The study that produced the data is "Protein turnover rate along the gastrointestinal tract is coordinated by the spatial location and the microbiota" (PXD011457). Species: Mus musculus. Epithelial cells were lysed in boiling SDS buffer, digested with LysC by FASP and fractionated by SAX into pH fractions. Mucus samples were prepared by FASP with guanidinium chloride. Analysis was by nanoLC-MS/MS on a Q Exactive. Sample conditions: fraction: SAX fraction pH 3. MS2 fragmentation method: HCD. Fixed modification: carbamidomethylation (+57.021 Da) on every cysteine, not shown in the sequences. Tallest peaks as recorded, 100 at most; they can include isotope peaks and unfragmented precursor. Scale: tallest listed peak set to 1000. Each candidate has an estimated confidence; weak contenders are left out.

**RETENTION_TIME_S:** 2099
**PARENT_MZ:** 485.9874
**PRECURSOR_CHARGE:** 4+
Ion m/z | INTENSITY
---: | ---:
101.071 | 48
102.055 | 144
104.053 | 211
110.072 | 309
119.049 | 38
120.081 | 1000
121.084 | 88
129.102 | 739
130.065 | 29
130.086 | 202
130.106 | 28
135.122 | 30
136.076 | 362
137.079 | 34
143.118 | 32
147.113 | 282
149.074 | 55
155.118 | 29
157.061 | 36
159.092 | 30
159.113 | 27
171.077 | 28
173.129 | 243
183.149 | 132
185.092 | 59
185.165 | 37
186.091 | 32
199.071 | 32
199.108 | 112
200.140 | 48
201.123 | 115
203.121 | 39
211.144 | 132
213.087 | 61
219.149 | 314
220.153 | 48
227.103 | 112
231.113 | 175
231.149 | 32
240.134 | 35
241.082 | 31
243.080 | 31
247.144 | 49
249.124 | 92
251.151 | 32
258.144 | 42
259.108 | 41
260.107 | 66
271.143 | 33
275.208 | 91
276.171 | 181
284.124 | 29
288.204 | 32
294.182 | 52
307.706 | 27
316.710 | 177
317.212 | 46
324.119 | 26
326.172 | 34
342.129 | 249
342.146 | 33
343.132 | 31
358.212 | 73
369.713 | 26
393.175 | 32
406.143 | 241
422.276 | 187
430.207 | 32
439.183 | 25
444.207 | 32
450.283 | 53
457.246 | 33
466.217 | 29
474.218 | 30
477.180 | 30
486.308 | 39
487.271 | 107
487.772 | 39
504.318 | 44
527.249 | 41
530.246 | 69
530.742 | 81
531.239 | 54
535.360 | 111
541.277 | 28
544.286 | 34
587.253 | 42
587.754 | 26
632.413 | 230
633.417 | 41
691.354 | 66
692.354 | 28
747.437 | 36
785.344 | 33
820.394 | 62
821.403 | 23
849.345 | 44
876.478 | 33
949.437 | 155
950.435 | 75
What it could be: {"EFM[Oxidation]AKEDTPEDPLFKK": "very likely, 90%"}
Calculated mass: 1939.9237 Da | Mass error: -1.7 ppm | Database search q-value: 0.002 | From protein: Dehydrogenase/reductase SDR family member 1 (Dhrs1, Q99L04) | Taxon: Mus musculus | Measured neutral mass: 1939.920 Da | Order taken from the database: E1-P9
Ion assignments: 102.055: a1, 104.053: imm. M, 120.081: imm. F, 121.084: imm. F iso1, 129.102: y1-18, 130.086: y1-17, 130.106: y1-18 iso1, 147.113: y1, 249.124: a2, 259.108: b2-18, 275.208: y2, 316.710: y5^2+, 317.212: y5^2+ iso1, 324.119: PED-18 internal, 326.172: DPL internal, 342.129: PED internal, 343.132: PED internal iso1, 358.212: PLF internal, 406.143: b3-18, 422.276: y3, 439.183: PEDP internal, 444.207: AKED internal, 474.218: KEDT internal, 477.180: b4-18, 486.308: PLFK internal, 535.360: y4, 632.413: y5, 633.417: y5 iso1, 747.437: y6, 849.345: b7-18, 876.478: y7